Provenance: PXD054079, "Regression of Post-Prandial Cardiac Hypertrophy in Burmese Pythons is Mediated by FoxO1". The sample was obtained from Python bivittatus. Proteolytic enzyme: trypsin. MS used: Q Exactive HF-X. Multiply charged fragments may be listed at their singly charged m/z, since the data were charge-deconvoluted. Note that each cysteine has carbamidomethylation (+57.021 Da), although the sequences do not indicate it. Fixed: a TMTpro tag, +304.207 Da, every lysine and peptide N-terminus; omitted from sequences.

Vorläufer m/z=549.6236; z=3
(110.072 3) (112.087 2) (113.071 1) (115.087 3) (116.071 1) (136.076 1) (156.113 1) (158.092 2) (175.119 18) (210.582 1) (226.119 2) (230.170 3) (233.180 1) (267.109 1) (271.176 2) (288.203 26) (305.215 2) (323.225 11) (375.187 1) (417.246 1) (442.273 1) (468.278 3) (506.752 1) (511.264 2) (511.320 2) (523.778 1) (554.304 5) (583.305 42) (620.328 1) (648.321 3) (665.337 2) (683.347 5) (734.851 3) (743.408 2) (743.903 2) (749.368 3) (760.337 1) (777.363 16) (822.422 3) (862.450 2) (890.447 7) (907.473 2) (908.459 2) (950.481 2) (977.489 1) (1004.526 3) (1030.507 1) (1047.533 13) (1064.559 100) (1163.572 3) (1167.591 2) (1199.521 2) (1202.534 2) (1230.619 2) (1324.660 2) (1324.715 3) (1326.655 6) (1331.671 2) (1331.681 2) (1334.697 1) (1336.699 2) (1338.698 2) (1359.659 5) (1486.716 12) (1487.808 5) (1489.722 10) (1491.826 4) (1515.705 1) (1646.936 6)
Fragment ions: [(1064.559, "y8"), (583.305, "b2"), (288.203, "y2"), (175.119, "y1"), (777.363, "PQREHE internal"), (1047.533, "y8-NH3"), (554.304, "y4"), (1359.659, "b8"), (683.347, "y5"), (648.321, "PQREH internal"), (110.072, "imm. H"), (822.422, "y6-NH3"), (468.278, "b1"), (1230.619, "b7"), (158.092, "y1-NH3"), (950.481, "y7-NH3"), (305.215, "cleaved tag"), (1331.671, "a8"), (226.119, "PQ internal"), (271.176, "y2-NH3"), (112.087, "imm. R-NH3"), (511.264, "PQRE internal"), (665.337, "y5-H2O"), (523.778, "y8-H2O++"), (417.246, "y3"), (267.109, "EH internal"), (136.076, "imm. Y")]
Candidate sequences:
1. YDPQREHELR (confidence 0.99)
Modified residues: only the fixed ones | Theoretical neutral mass: 1645.8497 Da | Precursor mass error: -0.4 ppm | Matched intensity: 68% | Cleavages seen: 7 of 9 | Protein: Calponin (CNN1, A0A9F2NI02) | Organism: Python bivittatus | Precursor neutral mass: 1645.849 Da | Order taken from the database: P3-R5